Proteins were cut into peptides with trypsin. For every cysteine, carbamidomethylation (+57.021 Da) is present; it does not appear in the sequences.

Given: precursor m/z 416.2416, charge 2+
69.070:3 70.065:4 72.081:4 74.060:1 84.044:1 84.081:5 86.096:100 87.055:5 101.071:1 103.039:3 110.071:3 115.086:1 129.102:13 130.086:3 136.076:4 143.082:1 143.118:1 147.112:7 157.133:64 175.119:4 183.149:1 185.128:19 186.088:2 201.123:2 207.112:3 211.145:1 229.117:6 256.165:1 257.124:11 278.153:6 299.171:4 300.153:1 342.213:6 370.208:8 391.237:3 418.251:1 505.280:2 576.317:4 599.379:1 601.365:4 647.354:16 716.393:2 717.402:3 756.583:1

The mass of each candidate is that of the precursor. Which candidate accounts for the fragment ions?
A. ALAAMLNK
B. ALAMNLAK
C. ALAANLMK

C
Compare the matched b and y ions: 6 for A, 5 for B and 8 for C.

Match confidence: 0.99
Fragment ions: 84.081 K-17 immonium | 86.096 L/I immonium | 87.055 N immonium | 115.086 AA-28 internal | 129.102 y1-18 | 130.086 y1-17 | 143.082 AA internal | 147.112 y1 | 157.133 a2 | 185.128 b2 | 186.088 AN internal | 256.165 b3 | 257.124 AAN internal | 278.153 y2 | 299.171 ANL internal | 370.208 LAAN internal | 391.237 y3 | 505.280 y4 | 576.317 y5 | 647.354 y6